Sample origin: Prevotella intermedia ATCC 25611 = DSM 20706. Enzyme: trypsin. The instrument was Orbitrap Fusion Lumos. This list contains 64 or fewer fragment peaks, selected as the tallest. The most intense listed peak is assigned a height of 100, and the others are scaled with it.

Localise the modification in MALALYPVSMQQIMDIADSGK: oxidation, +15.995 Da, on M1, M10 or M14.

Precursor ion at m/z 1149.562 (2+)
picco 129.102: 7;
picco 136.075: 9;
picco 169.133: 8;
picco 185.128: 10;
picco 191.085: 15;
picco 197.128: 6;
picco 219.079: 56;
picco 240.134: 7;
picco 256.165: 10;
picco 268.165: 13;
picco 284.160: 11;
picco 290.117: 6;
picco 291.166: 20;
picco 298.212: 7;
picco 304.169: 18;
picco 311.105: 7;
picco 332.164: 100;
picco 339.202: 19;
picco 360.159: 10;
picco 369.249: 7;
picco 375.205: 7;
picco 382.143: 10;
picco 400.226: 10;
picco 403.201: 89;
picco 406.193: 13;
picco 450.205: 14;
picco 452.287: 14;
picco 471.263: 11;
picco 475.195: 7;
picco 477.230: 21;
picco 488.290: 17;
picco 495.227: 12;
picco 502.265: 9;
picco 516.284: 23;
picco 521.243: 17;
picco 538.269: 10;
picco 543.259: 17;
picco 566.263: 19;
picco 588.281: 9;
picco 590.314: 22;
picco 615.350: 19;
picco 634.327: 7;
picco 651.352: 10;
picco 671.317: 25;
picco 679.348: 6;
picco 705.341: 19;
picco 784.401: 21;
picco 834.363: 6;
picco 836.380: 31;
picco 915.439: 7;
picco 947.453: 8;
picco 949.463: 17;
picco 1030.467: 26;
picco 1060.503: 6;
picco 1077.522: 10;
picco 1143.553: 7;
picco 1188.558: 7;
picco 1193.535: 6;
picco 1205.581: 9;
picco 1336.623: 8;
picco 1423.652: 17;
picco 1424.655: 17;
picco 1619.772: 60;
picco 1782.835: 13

Supporting ion data: b3 at 332.164, b4 at 403.201 and y15 at 1619.772. Fit: M1, not M10. The site that agrees with b3 at 332.164, b4 at 403.201 and y15 at 1619.772 is M1 and not M14. Answer: M1 (M(+15.99)ALALYPVSMQQIMDIADSGK).

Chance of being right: 0.99
Marked peaks: 332.164 b3; 403.201 b4; 1619.772 y15; 219.079 b2; 836.380 y8; 671.317 int(PVSMQQ); 516.284 b5; 590.314 y6; 477.230 y5; 291.166 y3; 339.202 b4-CH4SO; 615.350 b6-CH4SO; 705.341 y7; 304.169 a3; 1424.655 y13 M+1; 488.290 a5; 543.259 int(PVSMQ); 1423.652 y13; 949.463 y9; 191.085 a2; 452.287 b5-CH4SO; 268.165 b3-CH4SO; 1782.835 y16; 406.193 y4; 284.160 int(PVS); 651.352 a6; 1077.522 y10; 360.159 int(IMD); 256.165 int(ALA); 185.128 int(AL); 1205.581 y11; 136.075 imm. Y; 169.133 int(PV-CO); 1336.623 y12; 298.212 int(LAL); 375.205 a4; 475.195 int(SMQQ); 1188.558 y11-NH3; 369.249 int(ALAL); 129.102 y1-H2O; 679.348 b6; 197.128 int(PV); 1060.503 y10-NH3